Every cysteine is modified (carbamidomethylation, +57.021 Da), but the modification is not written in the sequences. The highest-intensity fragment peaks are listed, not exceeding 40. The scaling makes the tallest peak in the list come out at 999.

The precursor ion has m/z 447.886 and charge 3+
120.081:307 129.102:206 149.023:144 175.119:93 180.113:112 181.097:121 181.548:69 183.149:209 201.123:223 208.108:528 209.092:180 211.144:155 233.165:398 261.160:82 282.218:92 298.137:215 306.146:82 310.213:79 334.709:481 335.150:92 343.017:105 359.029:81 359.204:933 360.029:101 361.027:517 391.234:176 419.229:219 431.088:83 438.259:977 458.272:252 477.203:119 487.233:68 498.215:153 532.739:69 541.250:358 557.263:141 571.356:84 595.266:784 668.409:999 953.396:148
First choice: FIKPTCPYCR
Chance of being right: 99%
Elemental formula: C60H92N16O15S2
Observed mass: 1340.636 Da
Order taken from the database: F1-I2, P4-C6
Annotated peaks: y_1+ 175.119; y_2+ 335.150; y_3+ 498.215; y_4+ 595.266; y_4++ 298.137; y_7+ 953.396; y_7++ 477.203; y_8++ 541.250; b_2+ 261.160; y_8-NH3++ 532.739; a_2+ 233.165; internal-KPTC 487.233; imm(F) 120.081

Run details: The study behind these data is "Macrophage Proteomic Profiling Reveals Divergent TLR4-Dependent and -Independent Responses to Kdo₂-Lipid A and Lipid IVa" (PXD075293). The sample comes from Mus musculus. The sample: strain: immortalized bone-marrow-derived macrophages (iBMDM); material: cells; genotype: wild type; treatment: Pam3CSK4 priming then transfected Kdo2-lipid A (double stimulation); time: 6 h priming then 24 h transfection. The protease here was trypsin. Fragmentation was carried out by HCD, with LTQ Orbitrap Elite as the instrument.